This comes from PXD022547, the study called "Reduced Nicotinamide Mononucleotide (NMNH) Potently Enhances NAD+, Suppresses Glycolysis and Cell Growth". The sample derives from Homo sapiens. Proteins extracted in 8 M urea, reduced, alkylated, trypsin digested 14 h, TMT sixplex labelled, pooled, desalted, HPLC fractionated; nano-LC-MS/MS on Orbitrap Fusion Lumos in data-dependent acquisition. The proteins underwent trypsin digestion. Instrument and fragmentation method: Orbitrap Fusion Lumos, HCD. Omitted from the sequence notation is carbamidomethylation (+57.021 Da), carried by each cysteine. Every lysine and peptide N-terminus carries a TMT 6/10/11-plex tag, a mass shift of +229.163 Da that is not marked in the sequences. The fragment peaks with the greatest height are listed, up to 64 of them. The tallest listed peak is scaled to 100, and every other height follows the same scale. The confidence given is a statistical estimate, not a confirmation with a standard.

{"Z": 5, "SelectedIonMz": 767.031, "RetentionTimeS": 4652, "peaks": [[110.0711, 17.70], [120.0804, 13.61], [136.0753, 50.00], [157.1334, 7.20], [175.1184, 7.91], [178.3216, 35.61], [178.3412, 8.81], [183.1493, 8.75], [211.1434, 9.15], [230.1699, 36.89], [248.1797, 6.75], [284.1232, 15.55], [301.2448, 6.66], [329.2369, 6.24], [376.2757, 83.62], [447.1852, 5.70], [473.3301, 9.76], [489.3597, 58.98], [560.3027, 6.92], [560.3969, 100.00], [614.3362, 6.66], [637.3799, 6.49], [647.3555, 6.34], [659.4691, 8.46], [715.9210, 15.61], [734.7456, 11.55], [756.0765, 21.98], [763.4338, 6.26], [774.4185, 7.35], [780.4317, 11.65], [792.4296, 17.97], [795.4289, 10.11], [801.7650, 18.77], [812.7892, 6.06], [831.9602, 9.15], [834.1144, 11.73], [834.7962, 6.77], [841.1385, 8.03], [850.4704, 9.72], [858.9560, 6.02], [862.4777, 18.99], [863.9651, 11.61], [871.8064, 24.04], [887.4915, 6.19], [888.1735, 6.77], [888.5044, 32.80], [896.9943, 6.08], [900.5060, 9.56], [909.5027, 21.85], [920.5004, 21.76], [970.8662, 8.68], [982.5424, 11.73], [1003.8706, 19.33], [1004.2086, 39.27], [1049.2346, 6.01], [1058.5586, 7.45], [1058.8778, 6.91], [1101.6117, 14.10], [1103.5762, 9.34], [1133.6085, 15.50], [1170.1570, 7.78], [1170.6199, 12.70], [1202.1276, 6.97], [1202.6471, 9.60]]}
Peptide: VM[Oxidation]IGENVDEKHLPTLDHPIIPADYVAIK
Estimated confidence: secure
Molecular formula: C166[13C]12H287N38[15N]3O49S
Theoretical neutral mass: 3830.1261 Da
Explained intensity: 65%
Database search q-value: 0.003
Order not fixed by the main ion series: M2-D8, E9-K10, P13-D16, P21-D23
Fragment assignments:
* 560.3969 = y3
* 376.2757 = y1
* 489.3597 = y2
* 136.0753 = Y immonium
* 1004.2086 = b23+++ isotope
* 230.1699 = intact tag
* 888.5044 = y14-H2O++
* 871.8064 = b19+++
* 756.0765 = b16+++
* 909.5027 = b20+++
* 920.5004 = b12++
* 1003.8706 = b23+++
* 801.7650 = b17+++
* 110.0711 = H immonium
* 284.1232 = internal PAD
* 1133.6085 = b16++
* 834.1144 = b18+++
* 863.9651 = b11++
* 795.4289 = b10++
* 1103.5762 = b8
* 211.1434 = internal LP
* 183.1493 = internal LP-CO
* 659.4691 = y4
* 1202.1276 = b17++
* 301.2448 = a1
* 763.4338 = precursor-H2O^5
* 329.2369 = b1
* 447.1852 = internal PADY